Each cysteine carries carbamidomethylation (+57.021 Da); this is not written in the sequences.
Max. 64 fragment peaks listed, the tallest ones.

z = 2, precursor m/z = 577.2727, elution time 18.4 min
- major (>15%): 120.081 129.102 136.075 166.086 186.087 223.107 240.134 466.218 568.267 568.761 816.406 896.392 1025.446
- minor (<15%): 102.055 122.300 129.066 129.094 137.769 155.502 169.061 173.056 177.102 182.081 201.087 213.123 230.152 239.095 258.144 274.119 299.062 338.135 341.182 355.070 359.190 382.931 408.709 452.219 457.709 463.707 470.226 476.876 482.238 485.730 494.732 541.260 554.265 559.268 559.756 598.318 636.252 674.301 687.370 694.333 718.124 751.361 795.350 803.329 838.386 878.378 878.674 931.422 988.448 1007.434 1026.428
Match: KETKEAEDGF
Chance of being right: 99%
Alternatives: -
Elemental formula: C49H76N12O20
Calculated mass: 1152.5299 Da
Mass error: +0.8 ppm
Intensity explained: 56%
Backbone bonds with an ion: 7 of 9
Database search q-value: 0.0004
Precursor neutral mass: 1152.531 Da
Peak identities: 102.06 is imm(E) | 120.08 is imm(F) | 166.09 is y1 | 173.06 is int. DG | 201.09 is int. EA | 223.11 is y2 | 230.15 is a2 | 240.13 is b2-H2O | 258.14 is b2 | 338.14 is y3 | 341.18 is b3-H2O | 359.19 is b3 | 408.71 is b7(2+) | 457.71 is b8-NH3(2+) | 466.22 is b8(2+) | 485.73 is b9-H2O(2+) | 494.73 is b9(2+) | 568.27 is parent-H2O(2+) | 568.76 is parent-NH3(2+) | 598.32 is b5-H2O | 687.37 is b6 | 795.35 is y7 | 816.41 is b7 | 878.38 is y8-H2O | 896.39 is y8 | 931.42 is b8 | 988.45 is b9 | 1007.43 is y9-H2O | 1025.45 is y9

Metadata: The sample was taken from Homo sapiens. Conditions of this sample: material: prefrontal cortex, sarkosyl-insoluble filament extract; clinical group: FTLD-TDP type C; extract: sarkosyl-insoluble, chymotrypsin digest; fraction: 5. The digestion used chymotrypsin. MS2 spectra: HCD, acquired on Q Exactive Plus.